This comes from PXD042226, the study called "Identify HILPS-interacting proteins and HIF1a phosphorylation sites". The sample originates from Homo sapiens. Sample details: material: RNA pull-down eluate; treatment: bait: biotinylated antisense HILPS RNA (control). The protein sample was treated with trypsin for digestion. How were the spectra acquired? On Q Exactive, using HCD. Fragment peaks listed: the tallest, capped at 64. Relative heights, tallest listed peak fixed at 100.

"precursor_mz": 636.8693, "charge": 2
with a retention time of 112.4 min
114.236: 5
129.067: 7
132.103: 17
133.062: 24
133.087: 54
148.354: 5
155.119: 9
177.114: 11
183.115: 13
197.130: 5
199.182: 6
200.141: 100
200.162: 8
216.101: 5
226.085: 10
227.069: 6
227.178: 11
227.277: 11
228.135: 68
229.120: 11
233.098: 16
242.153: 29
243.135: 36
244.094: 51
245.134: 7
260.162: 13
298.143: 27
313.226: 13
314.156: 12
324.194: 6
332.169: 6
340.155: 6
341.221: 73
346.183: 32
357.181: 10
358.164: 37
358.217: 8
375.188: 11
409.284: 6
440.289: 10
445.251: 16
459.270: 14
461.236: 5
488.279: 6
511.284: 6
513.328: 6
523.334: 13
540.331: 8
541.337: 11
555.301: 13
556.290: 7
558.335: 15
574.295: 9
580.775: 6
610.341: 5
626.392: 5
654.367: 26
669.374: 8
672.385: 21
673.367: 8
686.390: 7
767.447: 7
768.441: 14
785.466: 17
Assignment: NLLVTMLIDQL (prob. 0.99)
Monoisotopic mass: 1271.7159 Da
Backbone bonds with an ion: 9 of 10
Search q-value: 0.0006
Protein match: Acetyl-CoA carboxylase 1 (ACACA, Q13085)
Protein positions: 1038-1048
Organism: Homo sapiens
Observed mass: 1271.724 Da
Order not fixed by the main ion series: N1-L2
Matched peaks: y1 (132.103), y2 (260.162), y3 (375.188), y4 (488.279), b2 (228.135), b3 (341.221), b4 (440.289), b5 (541.337), b6 (672.385), b7 (785.466), y2-H2O (242.153), y2-NH3 (243.135), y3-H2O (357.181), y3-NH3 (358.164), b3-NH3 (324.194), b5-H2O (523.334), b6-H2O (654.367), b7-H2O (767.447), b7-NH3 (768.441), a2 (200.141), a3 (313.226), internal LL-CO (199.182), internal DQ-CO (216.101), internal LL (227.178), internal ID (229.120), internal TM (233.098), internal DQ (244.094), internal ML (245.134), internal TML (346.183), internal MLI (358.217), internal LVTM (445.251), internal TMLI (459.270)